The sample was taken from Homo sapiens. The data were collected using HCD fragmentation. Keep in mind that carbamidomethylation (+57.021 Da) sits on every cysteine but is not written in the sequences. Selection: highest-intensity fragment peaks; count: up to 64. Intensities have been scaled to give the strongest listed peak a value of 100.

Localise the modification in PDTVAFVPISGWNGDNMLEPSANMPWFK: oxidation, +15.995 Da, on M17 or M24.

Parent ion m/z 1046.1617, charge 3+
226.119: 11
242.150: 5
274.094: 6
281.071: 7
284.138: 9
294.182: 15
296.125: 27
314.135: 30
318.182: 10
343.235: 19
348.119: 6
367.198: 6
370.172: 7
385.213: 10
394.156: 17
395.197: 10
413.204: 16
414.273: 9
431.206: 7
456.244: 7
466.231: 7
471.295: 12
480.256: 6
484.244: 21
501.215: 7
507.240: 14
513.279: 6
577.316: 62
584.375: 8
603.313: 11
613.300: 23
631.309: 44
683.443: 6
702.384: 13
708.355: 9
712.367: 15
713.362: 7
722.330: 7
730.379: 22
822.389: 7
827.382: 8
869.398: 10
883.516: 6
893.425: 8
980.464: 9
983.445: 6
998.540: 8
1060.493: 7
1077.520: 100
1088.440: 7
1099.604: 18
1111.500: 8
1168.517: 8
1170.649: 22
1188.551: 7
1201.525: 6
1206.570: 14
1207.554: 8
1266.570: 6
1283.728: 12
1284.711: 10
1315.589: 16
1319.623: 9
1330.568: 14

The peptide is PDTVAFVPISGWNGDNM[Oxidation]LEPSANMPWFK, with the modification on M17. Looking at y8 at 980.464, y9 at 1077.520 and y10 at 1206.570, the match is with M17, not with M24.

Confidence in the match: very strong
Assignments:
| m/z | ion |
|---|---|
| 284.138 | int PW |
| 294.182 | y2 |
| 296.125 | b3-H2O |
| 314.135 | b3 |
| 318.182 | int VAF |
| 370.172 | int PSAN |
| 395.197 | b4-H2O |
| 413.204 | b4 |
| 431.206 | int PWF |
| 456.244 | a5 |
| 466.231 | b5-H2O |
| 480.256 | y3 |
| 484.244 | b5 |
| 501.215 | int PSANM |
| 577.316 | y4 |
| 603.313 | a6 |
| 613.300 | b6-H2O |
| 631.309 | b6 |
| 702.384 | a7 |
| 708.355 | y5 |
| 712.367 | b7-H2O |
| 730.379 | b7 |
| 822.389 | y6 |
| 893.425 | y7 |
| 980.464 | y8 |
| 1060.493 | y9-NH3 |
| 1077.520 | y9 |
| 1188.551 | y10-H2O |
| 1206.570 | y10 |